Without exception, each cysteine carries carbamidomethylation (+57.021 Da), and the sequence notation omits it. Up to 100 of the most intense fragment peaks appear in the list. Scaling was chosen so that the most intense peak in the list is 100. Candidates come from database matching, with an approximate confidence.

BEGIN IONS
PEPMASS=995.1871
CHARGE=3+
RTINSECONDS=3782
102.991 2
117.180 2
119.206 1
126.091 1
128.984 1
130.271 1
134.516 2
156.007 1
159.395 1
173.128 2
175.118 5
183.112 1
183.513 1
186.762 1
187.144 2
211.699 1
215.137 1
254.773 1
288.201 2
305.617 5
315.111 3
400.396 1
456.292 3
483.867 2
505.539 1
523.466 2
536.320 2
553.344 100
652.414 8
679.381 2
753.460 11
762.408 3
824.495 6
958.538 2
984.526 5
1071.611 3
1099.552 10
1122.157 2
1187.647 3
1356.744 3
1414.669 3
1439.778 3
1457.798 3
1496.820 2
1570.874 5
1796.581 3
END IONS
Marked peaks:
imm K(ac)-NH3: 126.09
a(2): 173.13
y(1): 175.12
b(2)-H2O: 183.11
TL-CO internal: 187.14
TL internal: 215.14
y(2): 288.20
y(4): 456.29
b(9)^2: 536.32
y(5): 553.34
y(6): 652.41
y(7): 753.46
b(6): 762.41
y(8): 824.50
b(8): 958.54
y(9): 984.53
b(9): 1071.61
y(10): 1099.55
b(11): 1356.74
b(12)-H2O: 1439.78
b(12): 1457.80
b(13): 1570.87
ID: VTLEYRPVIDK(ac)TLNEADCATVPPAIR
Estimated confidence: 0.99
Chemical formula: C131H215N35O42S
Calculated mass: 2982.5485 Da
Error: -3.0 ppm
Intensity explained: 80%
Backbone bonds with an ion: 15 of 25
Measured neutral mass: 2982.539 Da
Order not fixed by the main ion series: V1-R6, P7-V8, D10-K11, N14-A16, P23-A24

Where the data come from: The biological source of the sample is Mus musculus. The study asks how reduced PABPN1 levels cause muscle wasting by comparing proteome and acetylome of mouse muscles expressing shRNA against PABPN1 with control muscles. Acetylated peptides were enriched with anti-acetyl-lysine beads and analysed alongside total proteomes. Sample conditions: genotype: PABPN1 knockdown (shRNA); extract: acetyl-lysine peptide enrichment. Enzyme: trypsin. Recorded on Q Exactive.